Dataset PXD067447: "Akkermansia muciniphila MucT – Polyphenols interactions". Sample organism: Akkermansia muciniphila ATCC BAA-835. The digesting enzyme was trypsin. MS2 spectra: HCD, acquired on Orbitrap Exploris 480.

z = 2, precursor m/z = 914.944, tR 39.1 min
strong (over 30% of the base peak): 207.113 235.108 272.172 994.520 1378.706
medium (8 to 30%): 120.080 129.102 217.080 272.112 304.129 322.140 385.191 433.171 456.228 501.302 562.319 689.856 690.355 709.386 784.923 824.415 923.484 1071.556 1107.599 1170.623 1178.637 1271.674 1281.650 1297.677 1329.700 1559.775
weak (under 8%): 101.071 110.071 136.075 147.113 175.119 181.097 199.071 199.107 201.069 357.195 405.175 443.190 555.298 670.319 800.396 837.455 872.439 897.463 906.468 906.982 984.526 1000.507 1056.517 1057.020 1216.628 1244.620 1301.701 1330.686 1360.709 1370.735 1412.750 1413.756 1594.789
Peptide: SFSEPCALAVDFGGTSIK
Conf.: 99%
PTMs: none | Calculated mass: 1827.8713 Da | Matched intensity: 54% | Bonds covered: 12 of 17 | Source protein: ROK family protein (Amuc_1094, B2UR35) | Protein positions: 2-19 | Organism: Akkermansia muciniphila | Measured neutral mass: 1827.873 Da
Explained peaks: 1378.706: y14, 994.520: y10, 207.113: a2, 235.108: b2, 824.415: y8, 923.484: y9, 709.386: y7, 304.129: b3-H2O, 1107.599: y11, 129.102: y1-H2O, 322.140: b3, 433.171: b4-H2O, 690.355: y14(2+) iso1, 689.856: y14(2+), 562.319: y6, 456.228: internal-PCALA, 217.080: internal-SE, 120.080: imm F, 1178.637: y12, 385.191: internal-PCAL, 1281.650: y13, 199.071: internal-SE-H2O, 201.069: internal-PC, 147.113: y1, 555.298: internal-PCALAV, 1594.789: y16